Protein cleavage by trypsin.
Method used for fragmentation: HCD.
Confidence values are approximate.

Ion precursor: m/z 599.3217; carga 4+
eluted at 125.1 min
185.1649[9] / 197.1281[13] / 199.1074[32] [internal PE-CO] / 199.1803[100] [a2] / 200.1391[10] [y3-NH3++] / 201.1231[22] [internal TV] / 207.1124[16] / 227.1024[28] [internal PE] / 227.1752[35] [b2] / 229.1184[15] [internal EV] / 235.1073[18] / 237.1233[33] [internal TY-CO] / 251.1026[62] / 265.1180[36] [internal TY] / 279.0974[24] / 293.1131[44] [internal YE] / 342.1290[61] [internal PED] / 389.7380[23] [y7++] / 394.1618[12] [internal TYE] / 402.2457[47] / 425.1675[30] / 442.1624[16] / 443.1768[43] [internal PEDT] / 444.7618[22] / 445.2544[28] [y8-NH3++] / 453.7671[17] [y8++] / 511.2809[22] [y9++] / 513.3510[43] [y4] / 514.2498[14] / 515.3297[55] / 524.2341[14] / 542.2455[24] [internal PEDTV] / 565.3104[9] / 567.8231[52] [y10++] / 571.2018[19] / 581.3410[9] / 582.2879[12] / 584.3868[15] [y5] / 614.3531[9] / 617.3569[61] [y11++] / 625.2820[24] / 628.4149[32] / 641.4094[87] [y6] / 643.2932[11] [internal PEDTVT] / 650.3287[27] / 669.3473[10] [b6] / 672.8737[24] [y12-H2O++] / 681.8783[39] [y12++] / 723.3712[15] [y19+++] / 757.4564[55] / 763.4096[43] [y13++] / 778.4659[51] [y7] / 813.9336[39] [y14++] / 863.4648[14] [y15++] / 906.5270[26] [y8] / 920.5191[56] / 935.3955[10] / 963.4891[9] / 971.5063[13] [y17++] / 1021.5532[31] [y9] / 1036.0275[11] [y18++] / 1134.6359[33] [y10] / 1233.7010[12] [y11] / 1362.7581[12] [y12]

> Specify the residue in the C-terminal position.
Arginine, symbol R.

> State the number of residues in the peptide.
The peptide has 21 residues.

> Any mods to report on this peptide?
No reportable modification.

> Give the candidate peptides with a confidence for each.
ILPEDTVTYEVLDQHGAPLKR
Match confidence: 99%
Competing matches: none close

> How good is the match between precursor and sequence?
Calc. m/z 599.3220, error -0.6 ppm.